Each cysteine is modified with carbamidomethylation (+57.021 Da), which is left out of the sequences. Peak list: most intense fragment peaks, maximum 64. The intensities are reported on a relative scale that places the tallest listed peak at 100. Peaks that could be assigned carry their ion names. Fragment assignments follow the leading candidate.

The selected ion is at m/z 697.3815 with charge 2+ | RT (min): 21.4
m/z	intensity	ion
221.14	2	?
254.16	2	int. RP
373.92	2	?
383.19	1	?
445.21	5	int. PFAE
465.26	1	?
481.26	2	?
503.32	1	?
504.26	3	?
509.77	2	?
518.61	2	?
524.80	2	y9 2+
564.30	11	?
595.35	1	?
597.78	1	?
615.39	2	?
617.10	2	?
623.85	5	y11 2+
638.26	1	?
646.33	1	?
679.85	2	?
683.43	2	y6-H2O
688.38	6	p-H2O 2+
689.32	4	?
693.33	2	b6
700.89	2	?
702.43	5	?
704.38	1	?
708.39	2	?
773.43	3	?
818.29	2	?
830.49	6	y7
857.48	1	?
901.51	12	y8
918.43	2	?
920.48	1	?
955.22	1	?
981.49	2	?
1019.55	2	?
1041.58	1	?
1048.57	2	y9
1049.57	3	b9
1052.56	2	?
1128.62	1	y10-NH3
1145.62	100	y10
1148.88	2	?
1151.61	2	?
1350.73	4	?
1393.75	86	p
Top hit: FTPFAESIRPTK
Estimated confidence: near certain, 99%
Not ruled out: none found
Chemical formula: C65H100N16O18; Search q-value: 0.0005

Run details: Taxon: Phytophthora nicotianae. Experimental condition: material: zoospore flagella membrane fraction; time: zoospore stage; medium: V8 liquid medium, then 2% water agar for 7 days, zoospores released in water; extract: membrane-enriched (Mem-PER), SDS-PAGE gel band in-gel tryptic digest. Enzymatic digestion was performed using trypsin. Spectra from timsTOF Pro.